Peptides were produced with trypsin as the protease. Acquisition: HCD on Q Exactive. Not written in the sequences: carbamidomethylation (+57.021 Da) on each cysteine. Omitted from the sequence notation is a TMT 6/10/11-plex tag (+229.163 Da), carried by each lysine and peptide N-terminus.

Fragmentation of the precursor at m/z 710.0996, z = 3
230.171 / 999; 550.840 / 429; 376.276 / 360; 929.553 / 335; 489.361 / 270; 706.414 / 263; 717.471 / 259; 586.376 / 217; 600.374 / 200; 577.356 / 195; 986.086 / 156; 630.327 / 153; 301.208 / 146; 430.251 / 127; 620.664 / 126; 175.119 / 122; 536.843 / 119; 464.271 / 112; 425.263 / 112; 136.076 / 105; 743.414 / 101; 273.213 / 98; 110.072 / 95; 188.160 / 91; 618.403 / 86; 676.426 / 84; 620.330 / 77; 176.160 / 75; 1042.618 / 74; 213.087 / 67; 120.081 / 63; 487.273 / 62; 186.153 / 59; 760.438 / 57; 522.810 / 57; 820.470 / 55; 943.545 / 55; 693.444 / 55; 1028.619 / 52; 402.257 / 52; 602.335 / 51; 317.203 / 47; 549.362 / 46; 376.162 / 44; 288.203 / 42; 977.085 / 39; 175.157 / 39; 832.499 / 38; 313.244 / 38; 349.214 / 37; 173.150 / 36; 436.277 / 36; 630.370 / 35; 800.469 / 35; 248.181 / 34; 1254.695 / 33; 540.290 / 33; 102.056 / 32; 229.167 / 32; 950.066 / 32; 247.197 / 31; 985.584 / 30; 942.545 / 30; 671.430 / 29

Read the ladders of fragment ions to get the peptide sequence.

The precursor at m/z 710.0996, charge 3+, has a neutral mass of 2127.277 Da.

y ladder, starting at 19.018 for water plus a proton, read from the C-terminus:
y1 376.276: +357.258 = K(+229.16)
y2 489.361: +113.085 = L/I
y3 618.403: +129.042 = E
y4 717.471: +99.068 = V
y5 832.499: +115.028 = D
y6 929.553: +97.054 = P
y7 1028.619: +99.066 = V
Intact peptide (MH+) less the final y ion: 1099.67 = residues not identified by this step

b series, reading in from the N-terminus, initial value a proton (1.007):
b1 301.208: +300.201 = A with the terminal +229.16
b2 430.251: +129.043 = E
b3 487.273: +57.022 = G
b4 630.327: +143.054 = E(+14.02)
b5 743.414: +113.087 = L/I

Joining the ladders at b 743.414 and y 1028.619: 357.26 = K(+229.16)

Matched peptide: AEGE(me)IKVPDVELK. Calculated mass: 2127.276 Da. Telling L from I takes more than these masses.

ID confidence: 90%
Identified fragments:
ion	m/z
imm E	102.06
PD internal	213.09
cleaved tag	230.17
a1	273.21
b1	301.21
y1	376.28
a2	402.26
b2	430.25
b3	487.27
y2	489.36
b6 2+	550.84
b7 2+	600.37
a4	602.34
y3	618.40
b4	630.33
GE(me)IK internal	671.43
y8 2+	693.44
b9 2+	706.41
y4	717.47
b5	743.41
b11 2+	820.47
y5	832.50
y6	929.55
y7	1028.62